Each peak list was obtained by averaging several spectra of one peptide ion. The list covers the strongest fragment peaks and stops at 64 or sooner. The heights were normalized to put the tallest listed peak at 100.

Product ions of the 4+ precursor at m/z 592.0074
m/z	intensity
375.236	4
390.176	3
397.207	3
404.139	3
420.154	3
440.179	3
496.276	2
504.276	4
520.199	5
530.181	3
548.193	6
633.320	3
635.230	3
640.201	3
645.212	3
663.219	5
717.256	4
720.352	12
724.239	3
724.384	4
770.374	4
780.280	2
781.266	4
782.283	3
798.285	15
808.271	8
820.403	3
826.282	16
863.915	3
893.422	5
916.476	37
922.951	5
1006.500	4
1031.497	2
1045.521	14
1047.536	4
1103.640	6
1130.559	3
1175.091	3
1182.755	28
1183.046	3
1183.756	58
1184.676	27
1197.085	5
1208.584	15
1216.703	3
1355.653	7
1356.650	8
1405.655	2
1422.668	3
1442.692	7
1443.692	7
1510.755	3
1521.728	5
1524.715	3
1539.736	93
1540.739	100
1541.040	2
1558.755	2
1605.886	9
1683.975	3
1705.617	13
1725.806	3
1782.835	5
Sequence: YDSGC(+57.02)GWPSFYEPVSEESIR, confident, 99%
Mods: carbamidomethylation on C5 | Calculated mass: 2364.0005 Da | Protein: Peptide methionine sulfoxide reductase MsrB (msrB, P0A746) | Residues: 60-79 | Protein's organism: Escherichia coli
Assignments: 1540.74 [y13 M+1], 1539.74 [y13], 916.48 [y8], 826.28 [b7], 1208.58 [y10], 798.29 [a7], 1045.52 [y9], 720.35 [y6], 808.27 [b7-H2O], 1356.65 [y11 M+1], 1443.69 [y12 M+1], 1355.65 [y11], 1442.69 [y12], 1521.73 [y13-H2O], 1782.84 [y15], 504.28 [y4], 770.37 [y13 2+], 375.24 [y3], 404.14 [int. C(+57.02)GW], 1725.81 [y14], 633.32 [y5], 440.18 [int. FYE], 640.20 [b6]

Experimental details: Biological source: Escherichia coli. Precursor fragmentation: HCD.